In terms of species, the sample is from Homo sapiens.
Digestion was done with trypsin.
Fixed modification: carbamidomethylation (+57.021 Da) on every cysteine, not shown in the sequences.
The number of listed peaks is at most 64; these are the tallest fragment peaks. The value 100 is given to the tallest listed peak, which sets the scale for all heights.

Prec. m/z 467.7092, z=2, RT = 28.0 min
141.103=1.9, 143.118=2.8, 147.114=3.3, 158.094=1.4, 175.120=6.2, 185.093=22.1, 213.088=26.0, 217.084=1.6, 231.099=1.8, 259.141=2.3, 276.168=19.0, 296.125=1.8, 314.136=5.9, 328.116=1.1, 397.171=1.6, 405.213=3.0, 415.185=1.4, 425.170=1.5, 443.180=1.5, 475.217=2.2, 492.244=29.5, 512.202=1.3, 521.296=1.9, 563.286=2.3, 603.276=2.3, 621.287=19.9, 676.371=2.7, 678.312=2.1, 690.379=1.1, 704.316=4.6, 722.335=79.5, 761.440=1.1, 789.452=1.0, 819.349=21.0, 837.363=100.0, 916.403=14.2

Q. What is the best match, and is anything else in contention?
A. PDTESETR
Estimated probability: 99%

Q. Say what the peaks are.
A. 158.09 = y1-NH3, 175.12 = y1, 185.09 = a2, 213.09 = b2, 217.08 = int(DT), 231.10 = int(TE), 259.14 = y2-NH3, 276.17 = y2, 296.13 = b3-H2O, 314.14 = b3, 405.21 = y3, 415.19 = a4, 425.17 = b4-H2O, 443.18 = b4, 475.22 = y4-NH3, 492.24 = y4, 512.20 = b5-H2O, 603.28 = y5-H2O, 621.29 = y5, 722.34 = y6, 819.35 = y7-H2O, 837.36 = y7

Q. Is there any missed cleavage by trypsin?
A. The peptide contains none.

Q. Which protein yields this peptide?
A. Complement C3 (C3, P01024), residues 972 to 979.

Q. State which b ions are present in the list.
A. b2, b3 and b4.